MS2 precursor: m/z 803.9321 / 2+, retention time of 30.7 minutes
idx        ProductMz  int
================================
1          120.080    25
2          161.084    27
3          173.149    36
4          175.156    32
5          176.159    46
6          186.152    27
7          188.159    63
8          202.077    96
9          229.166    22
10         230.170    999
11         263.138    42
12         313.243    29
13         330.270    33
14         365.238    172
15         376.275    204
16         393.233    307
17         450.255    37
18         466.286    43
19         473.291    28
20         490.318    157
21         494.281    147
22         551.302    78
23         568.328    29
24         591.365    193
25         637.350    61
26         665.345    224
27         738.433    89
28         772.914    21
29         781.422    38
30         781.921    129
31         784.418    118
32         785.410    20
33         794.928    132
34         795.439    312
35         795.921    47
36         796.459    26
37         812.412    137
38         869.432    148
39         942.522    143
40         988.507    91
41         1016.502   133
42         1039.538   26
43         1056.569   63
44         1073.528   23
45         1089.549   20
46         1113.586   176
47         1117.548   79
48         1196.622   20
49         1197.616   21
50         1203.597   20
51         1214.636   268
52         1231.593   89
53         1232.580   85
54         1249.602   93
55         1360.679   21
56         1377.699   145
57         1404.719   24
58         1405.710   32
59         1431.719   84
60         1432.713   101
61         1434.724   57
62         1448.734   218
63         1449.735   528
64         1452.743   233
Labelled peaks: y1 (376.28); y2 (490.32); y3 (591.37); y4 (738.43); y6 (942.52); y7 (1056.57); y8 (1113.59); y9 (1214.64); b1 (393.23); b2 (494.28); b3 (551.30); b4 (665.35); b5 (812.41); b6 (869.43); b7 (1016.50); b8 (1117.55); b9 (1231.59); y2-17 (473.29); y7-17 (1039.54); y9-18 (1196.62); y9-17 (1197.62); a1 (365.24); a2 (466.29); a4 (637.35); a5 (784.42); a7 (988.51); a8 (1089.55); a9 (1203.60); precursor-18^2+ (794.93); F immonium (120.08); cleaved tag (230.17)
Call: (tmt)-YTGNFGFTNK(tmt)
Match probability: 0.99
Modified residues: a TMT 6/10/11-plex tag on the N-terminus and a TMT 6/10/11-plex tag on K10
Calculated monoisotopic mass: 1605.8557 Da
Mass error: -3.8 ppm
Order not shown by the fragments: none

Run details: In terms of species, the sample is from Chryseobacterium sp. P567. Experimental condition: strain: WX1; material: cells; time: 24 h; medium: doxycycline degradation medium. The proteins were cleaved with trypsin. The spectra come from Orbitrap Exploris 480, and fragmentation was by HCD.